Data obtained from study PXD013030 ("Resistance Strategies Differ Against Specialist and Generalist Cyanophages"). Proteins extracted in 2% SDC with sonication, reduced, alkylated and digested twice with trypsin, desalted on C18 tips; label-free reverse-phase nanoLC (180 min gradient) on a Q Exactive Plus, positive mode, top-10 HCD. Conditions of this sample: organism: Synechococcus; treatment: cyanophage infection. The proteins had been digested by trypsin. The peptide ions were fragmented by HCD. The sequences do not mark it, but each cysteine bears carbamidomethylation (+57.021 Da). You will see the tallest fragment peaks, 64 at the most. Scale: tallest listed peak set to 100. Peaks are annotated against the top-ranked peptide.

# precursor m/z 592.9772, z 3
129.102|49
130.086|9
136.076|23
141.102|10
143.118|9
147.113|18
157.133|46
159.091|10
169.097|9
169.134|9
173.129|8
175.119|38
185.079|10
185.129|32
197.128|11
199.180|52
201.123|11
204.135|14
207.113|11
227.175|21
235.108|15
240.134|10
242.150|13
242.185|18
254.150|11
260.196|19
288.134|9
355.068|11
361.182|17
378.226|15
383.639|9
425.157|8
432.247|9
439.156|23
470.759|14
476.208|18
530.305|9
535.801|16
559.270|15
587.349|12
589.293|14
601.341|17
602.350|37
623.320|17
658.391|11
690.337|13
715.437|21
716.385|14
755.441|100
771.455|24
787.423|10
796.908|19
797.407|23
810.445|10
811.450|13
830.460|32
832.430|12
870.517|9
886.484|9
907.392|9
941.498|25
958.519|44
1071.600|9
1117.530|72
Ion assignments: 1117.53: y10+, 157.13: a2+, 175.12: y1+, 185.13: b2+, 797.41: y14++ M+1, 796.91: y14++, 476.21: y4+, 361.18: y3+, 623.32: y11++, 559.27: y10++, 589.29: y5+, 690.34: y6+, 832.43: y15++, 254.15: b3-H2O+, 907.39: y8+
Match: LASFLKPLGCTLDADR, probability 90%
Formula: C78H129N21O24S; Calculated monoisotopic mass: 1775.9240 Da; Precursor error: -8.0 ppm; Intensity explained: 29%; Cleavages seen: 10 of 15; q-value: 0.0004; Precursor neutral mass: 1775.910 Da; Stretches of unproven order: S3-L5, P7-L8, G9-C10, A14-D15